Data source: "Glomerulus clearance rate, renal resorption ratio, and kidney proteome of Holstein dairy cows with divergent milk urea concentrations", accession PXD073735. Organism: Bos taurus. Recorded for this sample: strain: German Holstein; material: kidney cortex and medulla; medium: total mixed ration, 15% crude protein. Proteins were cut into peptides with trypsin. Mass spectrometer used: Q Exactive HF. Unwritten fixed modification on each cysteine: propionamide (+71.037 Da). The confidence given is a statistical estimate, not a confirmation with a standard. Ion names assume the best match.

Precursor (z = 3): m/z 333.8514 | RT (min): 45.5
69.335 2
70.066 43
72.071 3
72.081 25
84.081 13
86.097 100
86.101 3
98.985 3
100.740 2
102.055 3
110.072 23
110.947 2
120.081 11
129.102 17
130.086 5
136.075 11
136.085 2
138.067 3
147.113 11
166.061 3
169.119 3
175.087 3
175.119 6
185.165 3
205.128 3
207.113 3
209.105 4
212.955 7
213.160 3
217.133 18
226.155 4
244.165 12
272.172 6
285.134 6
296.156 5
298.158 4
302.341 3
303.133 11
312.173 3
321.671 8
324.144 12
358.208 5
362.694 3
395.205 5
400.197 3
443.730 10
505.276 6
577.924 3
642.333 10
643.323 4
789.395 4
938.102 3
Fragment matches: 147.113 [y1 +K] | 244.165 [y2 +P] | 505.276 [y4 +FN] | 789.395 [y6 +FH] | 395.205 [y6(2+)] | 443.730 [y7(2+) +P] | 296.156 [y7(3+)] | 358.208 [b3 +LPF] | 642.333 [b5 +HF] | 321.671 [b5(2+)] | 129.102 [y1-H2O] | 130.086 [y1-NH3] | 226.155 [y2-H2O] | 285.134 [int. FH] | 70.066 [imm(P)] | 84.081 [imm(K-NH3)] | 86.097 [imm(L/I)] | 110.072 [imm(H)] | 120.081 [imm(F)]
Best candidate: LPFHFNPK (high)
PTMs: none; Molecular formula: C50H70N12O10; Theoretical neutral mass: 998.5338 Da; Source protein: Unconventional myosin-Vb (MYO5B, A0A3Q1MKF2); Species: Bos taurus; Order not shown by the fragments: none